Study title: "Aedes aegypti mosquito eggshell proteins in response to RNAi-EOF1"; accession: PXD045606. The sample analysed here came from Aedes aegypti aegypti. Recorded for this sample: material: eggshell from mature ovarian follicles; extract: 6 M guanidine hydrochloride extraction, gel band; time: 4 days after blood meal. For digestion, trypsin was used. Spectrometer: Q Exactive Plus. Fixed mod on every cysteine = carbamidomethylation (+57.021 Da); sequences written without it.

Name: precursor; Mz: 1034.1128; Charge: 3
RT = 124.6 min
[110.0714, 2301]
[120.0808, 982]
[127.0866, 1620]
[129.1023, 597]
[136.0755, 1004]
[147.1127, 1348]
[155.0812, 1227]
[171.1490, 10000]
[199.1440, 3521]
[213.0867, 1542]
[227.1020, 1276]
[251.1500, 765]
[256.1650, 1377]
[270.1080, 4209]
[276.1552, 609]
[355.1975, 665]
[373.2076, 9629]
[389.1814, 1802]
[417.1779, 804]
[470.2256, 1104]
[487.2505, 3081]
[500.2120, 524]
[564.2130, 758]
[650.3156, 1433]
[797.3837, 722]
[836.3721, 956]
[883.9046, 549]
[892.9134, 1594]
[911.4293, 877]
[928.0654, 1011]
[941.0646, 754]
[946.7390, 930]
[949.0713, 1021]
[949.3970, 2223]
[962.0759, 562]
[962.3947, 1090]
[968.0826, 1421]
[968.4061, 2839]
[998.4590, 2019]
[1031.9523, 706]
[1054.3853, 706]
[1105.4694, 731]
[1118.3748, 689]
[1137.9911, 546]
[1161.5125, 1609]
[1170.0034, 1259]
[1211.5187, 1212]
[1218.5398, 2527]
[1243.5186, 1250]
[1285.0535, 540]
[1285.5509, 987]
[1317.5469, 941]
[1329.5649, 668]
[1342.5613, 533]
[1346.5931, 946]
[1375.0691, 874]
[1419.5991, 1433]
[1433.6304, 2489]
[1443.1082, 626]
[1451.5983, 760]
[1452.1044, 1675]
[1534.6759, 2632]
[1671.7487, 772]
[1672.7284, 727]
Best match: VVGPDFM(ox)EM(ox)YDLHTSQGYSNFYNPEK, probability 0.99
Monoisotopic mass: 3099.3266 Da; Error: -3.2 ppm; Matched intensity: 78%; Cleavages seen: 21 of 25
Peak assignments: 147.11 = y1, 276.16 = y2, 373.21 = y3, 487.25 = y4, 650.32 = y5, 797.38 = y6, 911.43 = y7, 998.46 = y8, 1161.51 = y9, 1218.54 = y10, 1346.59 = y11, 1433.63 = y12, 1534.68 = y13, 1671.75 = y14, 836.37 = y14++, 892.91 = y15++, 1031.95 = y17++, 1105.47 = y18++, 1170.00 = y19++, 1243.52 = y20++, 1451.60 = y24++, 199.14 = b2, 256.17 = b3, 129.10 = y1-H2O, 355.20 = y3-H2O, 470.23 = y4-NH3, 1329.56 = y11-NH3, 883.90 = y15-H2O++, 1211.52 = y20-CH4SO++, 1419.60 = y24-CH4SO++, 171.15 = a2, 127.09 = internal-GP-CO, 155.08 = internal-GP, 213.09 = internal-PD, 227.10 = internal-PE, 251.15 = internal-LH, 270.11 = internal-GPD, 417.18 = internal-GPDF, 110.07 = H immonium, 120.08 = F immonium, 136.08 = Y immonium, 1452.10 = y24++ 13C